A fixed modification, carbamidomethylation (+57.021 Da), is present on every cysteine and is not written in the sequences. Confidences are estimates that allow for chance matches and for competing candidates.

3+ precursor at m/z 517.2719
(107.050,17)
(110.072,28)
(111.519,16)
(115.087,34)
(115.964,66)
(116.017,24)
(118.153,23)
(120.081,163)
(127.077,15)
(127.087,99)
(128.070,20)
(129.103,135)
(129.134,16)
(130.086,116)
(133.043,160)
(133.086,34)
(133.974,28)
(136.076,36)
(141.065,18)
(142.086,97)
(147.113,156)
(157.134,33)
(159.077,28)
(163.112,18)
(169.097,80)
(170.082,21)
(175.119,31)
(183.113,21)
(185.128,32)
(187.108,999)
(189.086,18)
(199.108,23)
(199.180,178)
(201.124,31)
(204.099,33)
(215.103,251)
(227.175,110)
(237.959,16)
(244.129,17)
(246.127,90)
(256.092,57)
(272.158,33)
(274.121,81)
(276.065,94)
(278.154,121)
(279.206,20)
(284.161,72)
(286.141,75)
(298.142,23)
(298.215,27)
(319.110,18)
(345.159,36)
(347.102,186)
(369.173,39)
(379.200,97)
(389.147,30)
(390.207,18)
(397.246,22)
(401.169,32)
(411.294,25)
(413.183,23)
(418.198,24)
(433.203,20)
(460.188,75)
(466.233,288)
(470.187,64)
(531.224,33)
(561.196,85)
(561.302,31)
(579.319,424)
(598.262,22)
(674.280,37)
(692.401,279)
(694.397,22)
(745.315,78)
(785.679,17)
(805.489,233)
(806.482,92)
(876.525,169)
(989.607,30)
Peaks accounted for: y1-H2O (129.103), y1-NH3 (130.086), C(cam) immonium (133.043), y1 (147.113), internal LA-CO (157.134), internal LS-H2O (183.113), internal LA (185.128), a2 (187.108), internal ST (189.086), internal LI-CO (199.180), internal LS (201.124), b2 (215.103), internal LI (227.175), internal CL-CO (246.127), internal CL (274.121), internal DC (276.065), y2 (278.154), b3 (286.141), internal LAL (298.215), internal CLA (345.159), internal ADC (347.102), y3 (379.200), internal DCL (389.147), b4 (401.169), internal LALI (411.294), internal ADCL (460.188), y4 (466.233), b5 (561.196), y5-H2O (561.302), y5 (579.319), b6 (674.280), y6 (692.401), b7 (745.315), y7 (805.489), y8 (876.525), y9 (989.607)
Interpretation: DVADCLALILSTMK
Posterior probability: 99%
Close rivals: -
Monoisotopic mass: 1548.7892 Da; Precursor mass error: +3.0 ppm; Explained intensity: 75%; Bonds covered: 12 of 13; Source protein: Serine/threonine-protein phosphatase 6 regulatory ankyrin repeat subunit C (ANKRD52, Q8NB46); Protein's organism: Homo sapiens; Precursor neutral mass: 1548.794 Da

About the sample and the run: The analysed material came from Homo sapiens. Sample details: material: cell line; strain: JHOS4. Proteins were cut into peptides with trypsin. Fragmentation mode: HCD.